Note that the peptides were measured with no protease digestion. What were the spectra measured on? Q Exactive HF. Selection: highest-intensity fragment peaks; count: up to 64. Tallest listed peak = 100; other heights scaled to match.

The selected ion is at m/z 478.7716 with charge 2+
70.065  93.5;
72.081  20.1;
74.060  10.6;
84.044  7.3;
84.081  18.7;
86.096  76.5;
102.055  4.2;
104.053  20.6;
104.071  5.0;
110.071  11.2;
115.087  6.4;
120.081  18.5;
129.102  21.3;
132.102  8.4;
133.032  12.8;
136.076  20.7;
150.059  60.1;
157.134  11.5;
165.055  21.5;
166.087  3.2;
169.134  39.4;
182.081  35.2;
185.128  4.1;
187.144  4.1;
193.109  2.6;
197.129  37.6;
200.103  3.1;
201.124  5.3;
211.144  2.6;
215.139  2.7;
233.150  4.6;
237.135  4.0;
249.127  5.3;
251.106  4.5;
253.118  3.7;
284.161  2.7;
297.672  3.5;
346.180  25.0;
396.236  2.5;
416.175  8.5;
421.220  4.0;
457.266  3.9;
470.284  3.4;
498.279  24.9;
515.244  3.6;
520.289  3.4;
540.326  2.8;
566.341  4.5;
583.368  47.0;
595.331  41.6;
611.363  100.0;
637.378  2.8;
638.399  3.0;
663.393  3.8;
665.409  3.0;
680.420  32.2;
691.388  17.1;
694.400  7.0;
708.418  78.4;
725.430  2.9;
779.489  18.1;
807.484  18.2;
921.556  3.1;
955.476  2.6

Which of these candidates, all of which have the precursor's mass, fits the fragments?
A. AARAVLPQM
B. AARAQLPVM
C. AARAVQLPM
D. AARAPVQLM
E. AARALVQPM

B: AARAQLPVM.

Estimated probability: 0.99
Fragment matches:
  150.059 y1
  249.127 y2
  346.180 y3
  498.279 b5
  611.363 b6
  708.418 b7
  807.484 b8
  297.672 b6-NH3 2+
  691.388 b7-NH3
  115.087 a2
  470.284 a5
  583.368 a6
  680.420 a7
  779.489 a8
  169.134 internal PV-CO
  197.129 internal PV
  200.103 internal AQ
  211.144 internal LP
  70.065 imm. P
  72.081 imm. V
  84.044 imm. Q-NH3
  86.096 imm. L/I
  104.053 imm. M